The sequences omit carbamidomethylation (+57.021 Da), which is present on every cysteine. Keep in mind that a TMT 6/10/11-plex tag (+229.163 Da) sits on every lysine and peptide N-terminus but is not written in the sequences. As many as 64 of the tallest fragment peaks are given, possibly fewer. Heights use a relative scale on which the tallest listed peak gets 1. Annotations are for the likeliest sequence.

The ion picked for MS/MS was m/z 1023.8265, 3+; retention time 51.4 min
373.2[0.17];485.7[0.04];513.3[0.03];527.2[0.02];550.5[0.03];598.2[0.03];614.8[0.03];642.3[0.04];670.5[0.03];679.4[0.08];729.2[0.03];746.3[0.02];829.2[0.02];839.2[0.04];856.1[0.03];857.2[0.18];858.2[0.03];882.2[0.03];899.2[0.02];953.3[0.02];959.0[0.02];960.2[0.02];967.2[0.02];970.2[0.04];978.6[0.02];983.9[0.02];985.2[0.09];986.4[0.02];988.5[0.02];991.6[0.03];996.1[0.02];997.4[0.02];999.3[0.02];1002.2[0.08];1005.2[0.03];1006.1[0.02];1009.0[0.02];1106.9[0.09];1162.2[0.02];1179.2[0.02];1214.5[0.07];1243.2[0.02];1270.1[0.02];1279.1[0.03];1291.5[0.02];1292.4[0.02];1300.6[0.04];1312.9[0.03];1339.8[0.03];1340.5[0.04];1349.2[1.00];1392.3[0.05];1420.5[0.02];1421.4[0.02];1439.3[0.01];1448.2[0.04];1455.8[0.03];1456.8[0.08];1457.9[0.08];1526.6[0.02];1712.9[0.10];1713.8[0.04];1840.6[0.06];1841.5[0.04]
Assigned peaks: y3 = 373.2, y11^2 = 614.8, y12^2 = 679.4, y20^2 = 1106.9, y22^2 = 1214.5, y23^2 = 1279.1, y25^2 = 1392.3, b3 = 513.3, b4 = 642.3, b5 = 729.2, b11 = 1455.8, b12 = 1526.6, b14 = 1712.9, b22^2 = 1291.5, b23^2 = 1349.2, b25^2 = 1448.2, y8-NH3 = 882.2, y23-H2O^2 = 1270.1, b6-H2O = 839.2, b6 or b14^2 = 857.2, b14+i = 1713.8
Possible peptides: {"GPEESQPPQLYAADEEEAPGTRDPTR": "firm, 99%"}
PTMs: only the fixed ones; Theoretical neutral mass: 3068.4526 Da; Matched intensity: 63%; Protein match: Exosome complex component MTR3 (EXOSC6, Q5RKV6); Protein positions: 10-35; Precursor neutral mass: 3068.458 Da; Residues whose order the peaks leave open: P2-E3, P7-Y11, A13-D14, E16-R22, P24-T25

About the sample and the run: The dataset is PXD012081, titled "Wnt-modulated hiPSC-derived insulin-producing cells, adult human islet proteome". Source species: Homo sapiens. Recorded for this sample: run type: fraction series; material: hiPSC-derived pancreatic endocrine cells and adult pancreatic islets (mixed in TMT pool); extract: basic pH reversed-phase peptide fraction. Proteins were digested with trypsin. The instrument was Orbitrap Fusion, and the fragmentation method was CID. Fragment m/z values are accurate only to about 0.5.